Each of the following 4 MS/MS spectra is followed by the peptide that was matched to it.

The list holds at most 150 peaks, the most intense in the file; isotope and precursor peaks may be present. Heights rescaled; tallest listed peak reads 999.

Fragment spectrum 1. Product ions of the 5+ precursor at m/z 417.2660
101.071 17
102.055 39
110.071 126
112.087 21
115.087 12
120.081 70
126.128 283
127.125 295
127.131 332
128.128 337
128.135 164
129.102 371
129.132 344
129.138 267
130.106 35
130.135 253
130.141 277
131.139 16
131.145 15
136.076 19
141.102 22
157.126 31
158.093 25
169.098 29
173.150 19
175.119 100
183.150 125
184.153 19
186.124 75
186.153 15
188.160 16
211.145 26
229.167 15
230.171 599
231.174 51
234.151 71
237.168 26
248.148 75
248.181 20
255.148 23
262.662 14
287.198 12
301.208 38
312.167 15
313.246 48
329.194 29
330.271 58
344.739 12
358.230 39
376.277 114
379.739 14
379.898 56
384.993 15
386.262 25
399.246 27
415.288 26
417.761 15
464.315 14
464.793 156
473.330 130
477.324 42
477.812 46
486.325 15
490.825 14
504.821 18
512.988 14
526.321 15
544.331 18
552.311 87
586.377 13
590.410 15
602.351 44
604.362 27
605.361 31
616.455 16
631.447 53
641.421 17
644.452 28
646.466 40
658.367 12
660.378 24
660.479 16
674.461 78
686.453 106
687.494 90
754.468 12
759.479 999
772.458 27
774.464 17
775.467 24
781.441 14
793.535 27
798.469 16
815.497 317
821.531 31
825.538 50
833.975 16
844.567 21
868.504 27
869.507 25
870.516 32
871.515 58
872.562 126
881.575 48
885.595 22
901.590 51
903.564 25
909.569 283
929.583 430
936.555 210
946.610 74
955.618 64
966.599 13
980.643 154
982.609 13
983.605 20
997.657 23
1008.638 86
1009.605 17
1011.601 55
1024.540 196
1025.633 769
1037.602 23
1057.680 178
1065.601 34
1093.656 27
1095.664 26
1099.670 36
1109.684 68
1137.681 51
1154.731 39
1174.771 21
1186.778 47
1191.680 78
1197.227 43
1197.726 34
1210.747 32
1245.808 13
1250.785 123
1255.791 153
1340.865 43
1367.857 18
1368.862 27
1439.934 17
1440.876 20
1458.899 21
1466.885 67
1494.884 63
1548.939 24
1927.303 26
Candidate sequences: {"GK[+229.1629]DIGK[+229.1629]PIEK[+229.1629]GPR": "99%"}
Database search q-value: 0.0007
Taxon: Homo sapiens
Residues the ladder does not order: G1-K2, D3-K6, G11-P12
Explained peaks:
  102.055 imm E
  112.087 imm R-NH3
  126.128 tag reporter
  127.125 tag reporter
  127.131 tag reporter
  128.128 tag reporter
  128.135 tag reporter
  129.132 tag reporter
  129.138 tag reporter
  130.135 tag reporter
  130.141 tag reporter
  131.139 tag reporter
  131.145 tag reporter
  158.093 y1-NH3
  175.119 y1
  230.171 tag ion
  231.174 tag ion+i
  255.148 y2-NH3
  312.167 y3-NH3
  329.194 y3
  399.246 y5-H2O^2
  415.288 b2
  464.793 y6^2
  526.321 EK[+229.1629]G-H2O internal
  544.331 EK[+229.1629]G internal
  586.377 K[+229.1629]DI internal
  686.453 y4
  754.468 PIEK[+229.1629]G internal
  798.469 y5-NH3
  815.497 y5
  1025.633 y7
  1057.680 b6
  1154.731 b7
  1250.785 b8-NH3

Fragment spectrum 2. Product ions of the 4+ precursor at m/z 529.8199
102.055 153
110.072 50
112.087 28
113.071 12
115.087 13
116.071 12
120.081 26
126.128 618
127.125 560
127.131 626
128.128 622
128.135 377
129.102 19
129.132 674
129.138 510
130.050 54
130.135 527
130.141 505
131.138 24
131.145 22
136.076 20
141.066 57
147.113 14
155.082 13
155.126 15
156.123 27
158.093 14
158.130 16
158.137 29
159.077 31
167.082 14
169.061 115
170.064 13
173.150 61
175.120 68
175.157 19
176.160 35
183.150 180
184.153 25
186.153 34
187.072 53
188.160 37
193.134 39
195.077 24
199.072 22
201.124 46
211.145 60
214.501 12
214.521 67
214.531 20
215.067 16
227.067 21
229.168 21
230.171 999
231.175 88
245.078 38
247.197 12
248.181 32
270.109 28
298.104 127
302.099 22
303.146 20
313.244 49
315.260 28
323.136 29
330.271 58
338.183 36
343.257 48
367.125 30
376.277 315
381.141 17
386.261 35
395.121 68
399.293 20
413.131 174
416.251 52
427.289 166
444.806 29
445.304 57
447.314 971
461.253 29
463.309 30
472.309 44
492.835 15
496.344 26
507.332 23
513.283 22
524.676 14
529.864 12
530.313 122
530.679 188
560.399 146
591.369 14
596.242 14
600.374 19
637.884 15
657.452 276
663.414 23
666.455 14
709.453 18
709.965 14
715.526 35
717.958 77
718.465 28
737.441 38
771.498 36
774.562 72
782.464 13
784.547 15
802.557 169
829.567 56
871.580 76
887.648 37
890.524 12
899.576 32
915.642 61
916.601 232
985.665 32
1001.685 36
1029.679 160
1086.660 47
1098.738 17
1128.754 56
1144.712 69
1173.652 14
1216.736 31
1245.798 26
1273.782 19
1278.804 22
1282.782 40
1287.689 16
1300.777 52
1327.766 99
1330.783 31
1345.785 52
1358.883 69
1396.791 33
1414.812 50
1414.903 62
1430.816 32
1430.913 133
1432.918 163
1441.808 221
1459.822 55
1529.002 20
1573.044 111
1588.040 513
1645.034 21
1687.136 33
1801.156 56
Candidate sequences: {"EGEDLSK[+229.1629]K[+229.1629]NPIAK[+229.1629]": "99%"}
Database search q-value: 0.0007
Taxon: Homo sapiens
Residues the ladder does not order: E1-G2, D4-L5, S6-K7
Explained peaks:
  102.055 a1
  126.128 tag reporter
  127.125 tag reporter
  127.131 tag reporter
  128.128 tag reporter
  128.135 tag reporter
  129.132 tag reporter
  129.138 tag reporter
  130.135 tag reporter
  130.141 tag reporter
  131.138 tag reporter
  131.145 tag reporter
  159.077 a2
  169.061 b2-H2O
  170.064 b2-H2O+i
  187.072 b2
  230.171 tag ion
  231.175 tag ion+i
  298.104 b3-H2O
  302.099 GED internal
  376.277 y1
  413.131 b4-H2O
  447.314 y2
  560.399 y3
  657.452 y4
  771.498 y5
  784.547 SK[+229.1629]K[+229.1629]-H2O internal
  802.557 SK[+229.1629]K[+229.1629] internal
  829.567 K[+229.1629]K[+229.1629]N internal
  915.642 LSK[+229.1629]K[+229.1629] internal
  916.601 SK[+229.1629]K[+229.1629]N internal
  1128.754 y6
  1327.766 b8-H2O
  1345.785 b8
  1441.808 b9-H2O
  1459.822 b9
  1573.044 y8
  1801.156 y10

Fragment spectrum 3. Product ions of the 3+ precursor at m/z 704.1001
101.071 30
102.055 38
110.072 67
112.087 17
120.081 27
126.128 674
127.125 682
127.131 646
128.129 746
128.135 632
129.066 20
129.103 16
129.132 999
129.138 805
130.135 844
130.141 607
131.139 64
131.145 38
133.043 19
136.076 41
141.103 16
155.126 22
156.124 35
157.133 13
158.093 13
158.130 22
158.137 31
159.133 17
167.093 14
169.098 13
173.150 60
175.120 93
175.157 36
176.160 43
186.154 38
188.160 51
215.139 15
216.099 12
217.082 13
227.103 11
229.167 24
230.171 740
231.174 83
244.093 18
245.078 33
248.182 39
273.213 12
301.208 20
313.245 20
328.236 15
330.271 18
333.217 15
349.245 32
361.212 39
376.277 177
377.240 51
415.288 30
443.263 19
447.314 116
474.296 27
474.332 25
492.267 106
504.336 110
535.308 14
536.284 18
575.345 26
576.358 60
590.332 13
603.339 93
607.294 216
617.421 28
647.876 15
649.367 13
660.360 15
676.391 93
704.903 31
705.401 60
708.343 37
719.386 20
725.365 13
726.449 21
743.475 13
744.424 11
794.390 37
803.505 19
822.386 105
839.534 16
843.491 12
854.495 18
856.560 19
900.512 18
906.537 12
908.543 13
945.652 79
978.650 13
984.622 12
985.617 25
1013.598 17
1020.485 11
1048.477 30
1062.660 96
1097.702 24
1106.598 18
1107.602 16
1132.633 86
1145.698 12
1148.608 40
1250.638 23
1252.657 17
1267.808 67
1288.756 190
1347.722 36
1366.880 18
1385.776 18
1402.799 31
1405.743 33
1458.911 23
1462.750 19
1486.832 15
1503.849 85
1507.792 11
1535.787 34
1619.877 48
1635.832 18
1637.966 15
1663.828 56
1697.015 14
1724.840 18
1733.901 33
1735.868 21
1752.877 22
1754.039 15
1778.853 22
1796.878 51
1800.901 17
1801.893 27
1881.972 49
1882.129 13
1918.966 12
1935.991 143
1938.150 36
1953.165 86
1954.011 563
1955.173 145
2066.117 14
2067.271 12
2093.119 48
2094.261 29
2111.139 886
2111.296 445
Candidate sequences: {"GK[+229.1629]NNTVGLIQLNRPK[+229.1629]": "85%"}
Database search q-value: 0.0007
Taxon: Homo sapiens
Residues the ladder does not order: G1-K2, N3-T5, N12-R13
Explained peaks:
  101.071 imm Q
  112.087 imm R-NH3
  126.128 tag reporter
  127.125 tag reporter
  127.131 tag reporter
  128.129 tag reporter
  128.135 tag reporter
  129.132 tag reporter
  129.138 tag reporter
  130.135 tag reporter
  130.141 tag reporter
  131.139 tag reporter
  131.145 tag reporter
  230.171 tag ion
  231.174 tag ion+i
  376.277 y1
  415.288 b2
  726.449 y4-NH3
  743.475 y4
  744.424 b5
  839.534 y5-NH3
  843.491 b6
  856.560 y5
  900.512 b7
  984.622 y6
  1013.598 b8
  1097.702 y7
  1267.808 y9
  1366.880 y10
  1637.966 b13

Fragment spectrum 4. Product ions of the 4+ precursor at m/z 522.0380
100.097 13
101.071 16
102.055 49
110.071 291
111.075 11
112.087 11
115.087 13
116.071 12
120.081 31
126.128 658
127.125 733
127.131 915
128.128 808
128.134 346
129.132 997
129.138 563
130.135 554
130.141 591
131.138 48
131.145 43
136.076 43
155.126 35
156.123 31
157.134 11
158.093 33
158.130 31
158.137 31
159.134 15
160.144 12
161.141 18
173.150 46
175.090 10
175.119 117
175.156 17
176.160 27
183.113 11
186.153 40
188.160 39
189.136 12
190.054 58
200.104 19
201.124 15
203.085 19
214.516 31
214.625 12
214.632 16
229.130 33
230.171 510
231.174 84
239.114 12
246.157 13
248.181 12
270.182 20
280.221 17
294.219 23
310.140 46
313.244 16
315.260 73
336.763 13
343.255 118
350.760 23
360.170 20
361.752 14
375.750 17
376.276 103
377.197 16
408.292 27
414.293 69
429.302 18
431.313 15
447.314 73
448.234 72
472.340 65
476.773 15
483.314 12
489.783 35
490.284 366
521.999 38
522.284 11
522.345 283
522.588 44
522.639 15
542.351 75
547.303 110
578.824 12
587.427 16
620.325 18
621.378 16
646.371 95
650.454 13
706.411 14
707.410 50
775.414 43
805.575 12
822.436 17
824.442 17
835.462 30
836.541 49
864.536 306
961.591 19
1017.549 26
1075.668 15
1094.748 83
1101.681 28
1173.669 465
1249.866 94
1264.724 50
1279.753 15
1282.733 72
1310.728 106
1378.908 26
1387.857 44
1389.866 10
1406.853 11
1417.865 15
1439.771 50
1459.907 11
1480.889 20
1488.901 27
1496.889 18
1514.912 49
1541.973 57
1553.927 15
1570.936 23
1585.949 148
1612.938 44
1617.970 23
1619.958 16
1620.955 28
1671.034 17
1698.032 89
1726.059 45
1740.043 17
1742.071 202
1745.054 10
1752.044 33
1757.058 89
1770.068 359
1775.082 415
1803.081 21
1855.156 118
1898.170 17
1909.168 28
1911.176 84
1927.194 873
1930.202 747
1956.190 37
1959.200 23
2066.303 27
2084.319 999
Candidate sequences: {"[+229.1629]-K[+229.1629]YNPPDHEVVAMAR": "99%"}
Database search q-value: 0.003
Cleavage: one end was not made by the enzyme
Residues the ladder does not order: P5-D6
Explained peaks:
  102.055 imm E
  110.071 imm H
  111.075 imm H+i
  112.087 imm R-NH3
  126.128 tag reporter
  127.125 tag reporter
  127.131 tag reporter
  128.128 tag reporter
  128.134 tag reporter
  129.132 tag reporter
  129.138 tag reporter
  130.135 tag reporter
  130.141 tag reporter
  131.138 tag reporter
  131.145 tag reporter
  136.076 imm Y
  158.093 y1-NH3
  175.119 y1
  229.130 y2-NH3
  230.171 tag ion
  231.174 tag ion+i
  246.157 y2
  270.182 VVA internal
  294.219 b1^2
  310.140 PPD internal
  360.170 y3-NH3
  375.750 b2^2
  377.197 y3
  448.234 y4
  547.303 y5
  578.824 b6-NH3^2
  587.427 b1
  646.371 y6
  775.414 y7
  836.541 a3
  864.536 b3
  961.591 b4
  1173.669 b6
  1282.733 a7
  1310.728 b7
  1439.771 b8

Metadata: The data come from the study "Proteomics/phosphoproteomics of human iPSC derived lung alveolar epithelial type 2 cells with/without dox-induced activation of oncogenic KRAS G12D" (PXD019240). The sample was sourced from Homo sapiens. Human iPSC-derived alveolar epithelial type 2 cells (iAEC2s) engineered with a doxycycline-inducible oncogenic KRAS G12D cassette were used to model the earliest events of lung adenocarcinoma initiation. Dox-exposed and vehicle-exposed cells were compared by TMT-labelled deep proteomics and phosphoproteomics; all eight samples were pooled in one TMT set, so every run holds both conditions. Digest: trypsin. The spectra were recorded on Q Exactive HF-X. The software merged each recognised isotope cluster into one peak at charge 1.